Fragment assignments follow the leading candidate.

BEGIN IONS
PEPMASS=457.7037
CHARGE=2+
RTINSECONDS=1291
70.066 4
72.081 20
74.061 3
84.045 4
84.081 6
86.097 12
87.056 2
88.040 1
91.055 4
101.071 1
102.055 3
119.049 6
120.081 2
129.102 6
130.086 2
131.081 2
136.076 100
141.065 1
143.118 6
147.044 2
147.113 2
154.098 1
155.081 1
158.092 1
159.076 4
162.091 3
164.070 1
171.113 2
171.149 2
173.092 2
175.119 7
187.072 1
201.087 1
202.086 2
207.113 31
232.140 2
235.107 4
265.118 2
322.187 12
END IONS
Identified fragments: y1 +R = 175.119 | y2 +F = 322.187 | b2 +YA = 235.107 | y1-NH3 = 158.092 | a2 = 207.113 | int. AE-CO = 173.092 | int. AE = 201.087 | Imm-E-H2O = 84.045 | Imm-N = 87.056 | Imm-D = 88.040 | Imm-E = 102.055 | Imm-F = 120.081 | Imm-Y = 136.076
Assignment: YAENDFR, probability 0.80
Measured neutral mass: 913.393 Da

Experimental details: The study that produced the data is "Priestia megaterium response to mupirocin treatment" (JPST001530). This one is from Priestia megaterium NBRC 15308 = ATCC 14581. The peptides come from proteins digested with trypsin. Spectra were acquired on Q Exactive.